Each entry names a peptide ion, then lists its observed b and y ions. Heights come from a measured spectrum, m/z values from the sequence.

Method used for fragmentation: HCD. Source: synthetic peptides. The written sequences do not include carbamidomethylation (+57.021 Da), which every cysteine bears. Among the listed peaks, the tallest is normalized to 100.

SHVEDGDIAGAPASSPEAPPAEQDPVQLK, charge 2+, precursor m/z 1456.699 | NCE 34
225.098	62	b2
324.167	39	b3
388.255	21	y3
584.377	100	y5
740.285	68	b7
853.369	37	b8
924.406	23	b9
981.427	30	b10
1052.464	80	b11
1221.647	83	y11

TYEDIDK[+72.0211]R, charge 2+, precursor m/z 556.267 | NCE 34
175.119	77	y1
265.118	33	b2
375.235	67	y2
490.262	16	y3
603.346	22	y4
718.373	54	y5
847.416	100	y6
1010.479	15	y7

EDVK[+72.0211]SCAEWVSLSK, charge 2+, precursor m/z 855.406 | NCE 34
147.113	21	y1
234.145	59	y2
245.077	72	b2
344.145	9	b3
347.229	22	y3
434.261	100	y4
533.329	35	y5
544.261	8	b4
719.409	35	y6
791.324	7	b6
848.451	16	y7
919.488	23	y8

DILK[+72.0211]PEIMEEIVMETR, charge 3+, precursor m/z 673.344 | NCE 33
175.119	31	y1
229.118	56	b2
276.167	49	y2
342.202	14	b3
405.209	22	y3
536.250	74	y4
542.318	27	b4
635.318	100	y5
748.402	55	y6
768.414	12	b6
877.445	47	y7
1006.487	26	y8
1137.528	19	y9
1476.707	11	y12

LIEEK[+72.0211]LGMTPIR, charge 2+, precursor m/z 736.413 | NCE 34
175.119	54	y1
227.175	29	b2
288.203	4	y2
356.218	10	b3
385.256	31	y3
486.303	19	y4
617.344	11	y5
674.365	100	y6
787.449	68	y7
987.566	36	y8
1116.608	39	y9
1245.651	68	y10

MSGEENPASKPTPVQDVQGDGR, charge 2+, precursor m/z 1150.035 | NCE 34
175.119	7	y1
232.140	7	y2
404.189	8	y4
532.247	5	y5
631.316	11	y6
746.343	6	y7
874.401	7	y8
1070.522	24	y10
1268.623	100	y12

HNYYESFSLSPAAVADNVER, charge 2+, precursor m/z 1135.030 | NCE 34
175.119	75	y1
252.109	97	b2
415.172	34	b3
517.273	72	y4
707.278	28	b5
873.442	100	y8
1041.532	47	y10
1328.680	40	y13
1562.781	28	y15
1691.823	31	y16

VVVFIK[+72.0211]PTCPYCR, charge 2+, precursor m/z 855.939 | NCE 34
175.119	39	y1
199.144	100	b2
298.213	80	b3
445.281	40	b4
558.365	12	b5
855.534	71	b7

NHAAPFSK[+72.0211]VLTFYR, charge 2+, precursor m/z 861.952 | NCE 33
175.119	5	y1
252.109	81	b2
323.146	64	b3
338.182	2	y2
394.183	31	b4
485.251	3	y3
491.236	1	b5
586.298	5	y4
638.305	1	b6
665.364	3	y10++
699.382	5	y5
700.882	1	y11++
725.337	1	b7
798.451	5	y6
804.930	2	y13++
925.453	1	b8
998.567	4	y7
1024.521	1	b9
1085.599	8	y8
1137.605	1	b10
1232.667	5	y9
1329.720	100	y10
1385.721	1	b12
1400.757	42	y11
1471.794	35	y12

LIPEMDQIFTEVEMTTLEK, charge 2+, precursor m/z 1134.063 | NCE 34
147.113	10	y1
227.175	8	b2
276.155	17	y2
389.239	18	y3
453.271	1	b4
490.287	30	y4
591.335	31	y5
722.375	31	y6
827.397	7	b7
851.418	31	y7
940.481	1	b8
950.486	28	y8
1020.979	10	y17++
1079.529	23	y9
1180.577	51	y10
1327.645	100	y11
1440.729	26	y12
1568.788	11	y13
1683.815	13	y14
1814.855	8	y15
1943.898	2	y16

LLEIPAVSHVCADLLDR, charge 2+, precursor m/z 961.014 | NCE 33
175.119	17	y1
227.175	74	b2
290.146	2	y2
356.218	72	b3
403.230	2	y3
469.302	4	b4
516.314	23	y4
549.772	5	y9++
593.288	6	y10++
631.341	3	y5
637.392	1	b6
642.822	5	y11++
678.340	3	y12++
702.378	4	y6
726.867	48	y13++
736.460	1	b7
783.409	7	y14++
823.492	1	b8
847.930	1	y15++
862.409	22	y7
904.472	1	y16++
960.551	1	b9
961.477	22	y8
1059.620	1	b10
1098.536	16	y9
1185.568	34	y10
1219.650	1	b11
1284.636	9	y11
1355.674	9	y12
1405.714	1	b13
1452.726	100	y13
1565.810	3	y14
1694.853	3	y15